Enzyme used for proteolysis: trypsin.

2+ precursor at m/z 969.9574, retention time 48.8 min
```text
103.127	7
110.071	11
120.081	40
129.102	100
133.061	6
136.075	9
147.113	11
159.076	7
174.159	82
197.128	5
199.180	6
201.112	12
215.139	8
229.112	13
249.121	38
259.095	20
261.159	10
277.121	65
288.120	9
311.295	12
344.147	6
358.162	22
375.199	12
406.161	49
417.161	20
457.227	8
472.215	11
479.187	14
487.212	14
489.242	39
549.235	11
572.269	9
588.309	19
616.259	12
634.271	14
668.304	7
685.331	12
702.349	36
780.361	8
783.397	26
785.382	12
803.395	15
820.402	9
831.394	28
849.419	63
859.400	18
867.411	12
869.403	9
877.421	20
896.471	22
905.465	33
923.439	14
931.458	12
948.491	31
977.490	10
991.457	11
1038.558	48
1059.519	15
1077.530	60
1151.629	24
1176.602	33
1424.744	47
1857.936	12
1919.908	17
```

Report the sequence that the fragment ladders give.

Precursor neutral mass is 1937.900 Da (m/z 969.9574, charge state 2+).

Reading the y ions from the C-terminus, with water plus a proton (19.018) as the start:
y1 147.113: +128.095 = K
y2 261.159: +114.046 = N
y3 375.199: +114.040 = N
y4 489.242: +114.043 = N
y5 588.309: +99.067 = V
y6 702.349: +114.040 = N
y7 849.419: +147.070 = F
y8 948.491: +99.072 = V
y9 1077.530: +129.039 = E
y10 1176.602: +99.072 = V
Last y ion to whole peptide (MH+): 762.31 = an unresolved gap

b ladder as read from the N-terminus, with a proton (1.007) as the base:
b2 277.121: +276.114 = a gap that may be E + F (this step gives no order)
b3 406.161: +129.040 = E
b5 634.271: +228.110 = a gap that may be D + L/I, or E + V, or M + P (this step gives no order)

b 634.271 plus y 1176.602 differs from the neutral mass plus two protons by 129.04 = E

Reading, N- to C-terminus: [276.114 Da]E[228.110 Da]EVEVFNVNNNK (unresolved stretches are given as masses).

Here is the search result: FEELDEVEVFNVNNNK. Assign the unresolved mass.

- FE: calculated 276.111, observed 276.114
- LD: calculated 228.111, observed 228.110
Total: 1937.901 Da calculated, 1937.900 Da from the precursor.

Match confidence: firm, 99%
What each peak is:
immonium F 120.08
y1-H2O 129.10
y1 147.11
a2 249.12
int. EE 259.10
y2 261.16
b2 277.12
int. DEV 344.15
int. ELD 358.16
y3 375.20
b3 406.16
int. LDEV 457.23
y4-NH3 472.22
y4 489.24
y5 588.31
b5-H2O 616.26
b5 634.27
y6-NH3 685.33
y6 702.35
y7 849.42
y8-NH3 931.46
y8 948.49
y9-H2O 1059.52
y9 1077.53
y10 1176.60